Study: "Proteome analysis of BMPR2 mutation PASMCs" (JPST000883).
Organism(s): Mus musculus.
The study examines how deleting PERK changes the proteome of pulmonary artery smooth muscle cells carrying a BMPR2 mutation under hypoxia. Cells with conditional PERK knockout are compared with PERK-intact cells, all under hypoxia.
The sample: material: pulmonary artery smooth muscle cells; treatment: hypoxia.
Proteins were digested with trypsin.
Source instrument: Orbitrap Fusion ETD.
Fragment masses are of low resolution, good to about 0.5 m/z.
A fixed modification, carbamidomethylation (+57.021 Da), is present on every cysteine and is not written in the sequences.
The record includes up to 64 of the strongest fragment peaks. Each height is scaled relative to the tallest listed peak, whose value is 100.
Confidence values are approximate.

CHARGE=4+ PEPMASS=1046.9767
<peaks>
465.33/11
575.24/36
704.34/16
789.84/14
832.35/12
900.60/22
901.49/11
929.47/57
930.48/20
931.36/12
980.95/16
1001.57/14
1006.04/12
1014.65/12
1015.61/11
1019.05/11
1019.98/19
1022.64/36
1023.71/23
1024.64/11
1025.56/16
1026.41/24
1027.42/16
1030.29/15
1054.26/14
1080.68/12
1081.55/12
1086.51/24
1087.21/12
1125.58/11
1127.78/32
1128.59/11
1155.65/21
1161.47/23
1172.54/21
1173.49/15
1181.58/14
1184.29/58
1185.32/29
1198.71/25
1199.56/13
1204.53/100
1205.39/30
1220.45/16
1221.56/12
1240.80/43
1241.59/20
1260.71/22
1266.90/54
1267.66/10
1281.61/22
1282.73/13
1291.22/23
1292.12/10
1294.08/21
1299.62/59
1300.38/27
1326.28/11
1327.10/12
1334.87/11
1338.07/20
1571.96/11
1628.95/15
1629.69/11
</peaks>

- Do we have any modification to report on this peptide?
  Negative.

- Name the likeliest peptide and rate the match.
  SSDSLESRDQDFPAHENQPLLLTSGCQENPQEWVDR
Confidence in the match: 0.98
Other possibilities: none in contention

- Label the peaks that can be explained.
  575.24,y4
704.34,y5
832.35,y6
929.47,y7
465.33,y7 2+
1172.54,y9
1220.45,b11
1022.64,b18 2+
1127.78,b20 2+
1184.29,b21 2+
789.84,b21 3+
1240.80,b22 2+
1291.22,b23 2+
1334.87,b24 2+
1571.96,b28 2+
1628.95,b29 2+
1161.47,b31 3+
1204.53,b32 3+
1025.56,y8-H2O
1026.41,y8-NH3
1299.62,y33 3+ or b34 3+
930.48,y7 iso1
1027.42,y8-NH3 iso1
1173.49,y9 iso1
1221.56,b11 iso1

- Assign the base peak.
  The identity of the m/z 1204.53 peak is b32 3+: the first 32 residues (SSDSLESRDQDFPAHENQPLLLTSGCQENPQE), charge 3+.